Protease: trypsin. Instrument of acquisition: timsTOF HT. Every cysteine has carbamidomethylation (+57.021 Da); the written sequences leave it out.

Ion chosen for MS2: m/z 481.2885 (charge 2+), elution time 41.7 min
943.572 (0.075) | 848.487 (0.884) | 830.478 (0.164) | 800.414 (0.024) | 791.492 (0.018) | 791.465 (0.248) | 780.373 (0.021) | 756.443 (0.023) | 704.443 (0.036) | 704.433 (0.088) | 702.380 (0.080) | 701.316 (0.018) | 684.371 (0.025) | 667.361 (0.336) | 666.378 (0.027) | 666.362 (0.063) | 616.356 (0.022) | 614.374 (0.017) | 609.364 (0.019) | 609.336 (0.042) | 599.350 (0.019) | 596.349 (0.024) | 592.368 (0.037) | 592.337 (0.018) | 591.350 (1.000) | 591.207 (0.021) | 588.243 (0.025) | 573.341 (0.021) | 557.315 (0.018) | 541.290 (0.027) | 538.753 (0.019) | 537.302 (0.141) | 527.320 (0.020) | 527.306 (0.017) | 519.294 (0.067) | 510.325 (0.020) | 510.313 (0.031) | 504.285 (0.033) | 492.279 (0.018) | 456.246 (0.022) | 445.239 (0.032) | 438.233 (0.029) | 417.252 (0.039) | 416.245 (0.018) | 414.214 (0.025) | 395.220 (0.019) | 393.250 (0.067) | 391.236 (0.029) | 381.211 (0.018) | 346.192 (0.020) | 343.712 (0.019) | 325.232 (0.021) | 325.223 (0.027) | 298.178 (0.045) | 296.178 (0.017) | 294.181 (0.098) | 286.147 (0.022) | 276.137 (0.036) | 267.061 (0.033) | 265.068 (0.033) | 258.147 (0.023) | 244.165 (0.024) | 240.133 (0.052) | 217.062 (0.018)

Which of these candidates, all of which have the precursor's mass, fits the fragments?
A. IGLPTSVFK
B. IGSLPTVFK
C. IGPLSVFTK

B, sequence IGSLPTVFK.

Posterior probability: 99%
Matched peaks: 240.133 [b3-H2O] | 258.147 [b3] | 294.181 [y2] | 296.178 [y5 2+] | 298.178 [int. SLP] | 343.712 [y6-H2O 2+] | 393.250 [y3] | 573.341 [y5-H2O] | 591.350 [y5] | 704.433 [y6] | 791.465 [y7] | 830.478 [y8-H2O] | 848.487 [y8]